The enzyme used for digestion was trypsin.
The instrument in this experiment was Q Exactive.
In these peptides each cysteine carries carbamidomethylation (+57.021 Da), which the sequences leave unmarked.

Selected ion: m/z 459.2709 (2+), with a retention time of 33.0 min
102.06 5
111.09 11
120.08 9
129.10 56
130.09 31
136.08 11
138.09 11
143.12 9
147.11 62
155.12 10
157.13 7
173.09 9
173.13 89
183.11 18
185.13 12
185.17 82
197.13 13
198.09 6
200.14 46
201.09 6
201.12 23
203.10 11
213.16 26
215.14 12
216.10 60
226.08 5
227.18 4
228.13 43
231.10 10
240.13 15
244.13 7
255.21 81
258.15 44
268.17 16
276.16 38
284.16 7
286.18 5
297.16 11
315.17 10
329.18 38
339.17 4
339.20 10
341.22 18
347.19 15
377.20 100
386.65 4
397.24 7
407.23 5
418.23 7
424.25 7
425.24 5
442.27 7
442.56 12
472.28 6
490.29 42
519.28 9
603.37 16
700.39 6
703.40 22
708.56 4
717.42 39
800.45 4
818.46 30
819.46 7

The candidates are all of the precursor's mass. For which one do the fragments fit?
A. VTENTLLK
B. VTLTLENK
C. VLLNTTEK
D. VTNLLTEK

D, which is VTNLLTEK. A count of matched b and y ions gives 4 for A, 4 for B, 5 for C and 9 for D.

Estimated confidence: firm
Fragment annotation:
- y1, 147.11
- y2, 276.16
- y3, 377.20
- y4, 490.29
- y5, 603.37
- y6, 717.42
- y7, 818.46
- b2, 201.12
- b3, 315.17
- y1-H2O, 129.10
- y1-NH3, 130.09
- y2-H2O, 258.15
- y4-H2O, 472.28
- y6-NH3, 700.39
- y7-H2O, 800.45
- b2-H2O, 183.11
- b3-H2O, 297.16
- a2, 173.13
- int LT-H2O, 197.13
- int TN-H2O, 198.09
- int NL-CO, 200.14
- int TE-CO, 203.10
- int LT, 215.14
- int TN, 216.10
- int LL, 227.18
- int NL, 228.13
- int TE, 231.10
- int TNL, 329.18
- int NLL, 341.22
- int TNLL, 442.27
- imm. E, 102.06
Another precursor seems to contribute: LVALTAAEK (2+), giving b2 213.16, y3 347.19, y4 418.23, y5 519.28, y7 703.40